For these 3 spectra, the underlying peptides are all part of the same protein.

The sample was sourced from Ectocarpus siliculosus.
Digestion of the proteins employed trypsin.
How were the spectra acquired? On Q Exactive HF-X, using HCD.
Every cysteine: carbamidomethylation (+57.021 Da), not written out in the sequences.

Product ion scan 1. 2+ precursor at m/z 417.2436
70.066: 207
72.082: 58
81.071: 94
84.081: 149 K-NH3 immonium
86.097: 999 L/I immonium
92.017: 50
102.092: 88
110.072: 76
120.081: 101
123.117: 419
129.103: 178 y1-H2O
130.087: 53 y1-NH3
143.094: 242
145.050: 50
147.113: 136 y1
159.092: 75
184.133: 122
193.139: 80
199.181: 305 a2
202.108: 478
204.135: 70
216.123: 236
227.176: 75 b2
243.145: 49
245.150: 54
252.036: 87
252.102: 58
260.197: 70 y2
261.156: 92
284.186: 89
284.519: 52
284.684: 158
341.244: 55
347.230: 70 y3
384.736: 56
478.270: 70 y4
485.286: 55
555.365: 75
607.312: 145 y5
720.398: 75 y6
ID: ILEMSIK - 0.99

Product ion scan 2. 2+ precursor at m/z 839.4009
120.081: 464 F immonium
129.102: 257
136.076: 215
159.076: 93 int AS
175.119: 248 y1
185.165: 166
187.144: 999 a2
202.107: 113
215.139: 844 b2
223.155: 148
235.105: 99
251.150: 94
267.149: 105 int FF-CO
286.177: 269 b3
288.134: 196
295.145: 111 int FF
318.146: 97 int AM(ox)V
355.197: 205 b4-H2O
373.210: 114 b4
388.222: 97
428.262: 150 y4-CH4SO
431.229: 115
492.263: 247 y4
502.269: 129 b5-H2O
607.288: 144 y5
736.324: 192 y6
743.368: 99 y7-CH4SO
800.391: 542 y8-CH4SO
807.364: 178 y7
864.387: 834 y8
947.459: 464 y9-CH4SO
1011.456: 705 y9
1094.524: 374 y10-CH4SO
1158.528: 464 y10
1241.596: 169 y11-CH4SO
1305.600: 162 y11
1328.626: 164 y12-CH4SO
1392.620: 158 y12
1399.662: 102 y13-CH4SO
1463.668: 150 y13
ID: TLASFFFGAEDAM(ox)VR - 0.99

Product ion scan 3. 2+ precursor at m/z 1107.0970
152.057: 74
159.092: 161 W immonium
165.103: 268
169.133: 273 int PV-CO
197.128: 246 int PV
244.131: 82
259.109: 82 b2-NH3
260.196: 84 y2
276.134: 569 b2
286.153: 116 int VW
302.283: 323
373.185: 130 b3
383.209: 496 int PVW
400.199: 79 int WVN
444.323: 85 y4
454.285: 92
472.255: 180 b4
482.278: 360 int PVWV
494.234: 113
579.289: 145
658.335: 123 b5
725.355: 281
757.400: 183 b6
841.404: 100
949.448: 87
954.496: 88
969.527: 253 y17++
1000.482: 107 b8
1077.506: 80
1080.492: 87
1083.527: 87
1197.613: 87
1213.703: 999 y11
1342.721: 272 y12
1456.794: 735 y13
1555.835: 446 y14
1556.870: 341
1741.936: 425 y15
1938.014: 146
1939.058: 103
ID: FQPVWVNEPSIEETIAILK - 0.99

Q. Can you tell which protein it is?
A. ATP-dependent Clp protease ATP-binding subunit clpA homolog (clpC, D1J7B8).

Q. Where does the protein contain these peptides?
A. ILEMSIK (87-93), FQPVWVNEPSIEETIAILK (360-378), TLASFFFGAEDAMVR (586-600).

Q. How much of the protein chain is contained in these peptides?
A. In residues: 41 of 903, or 5%.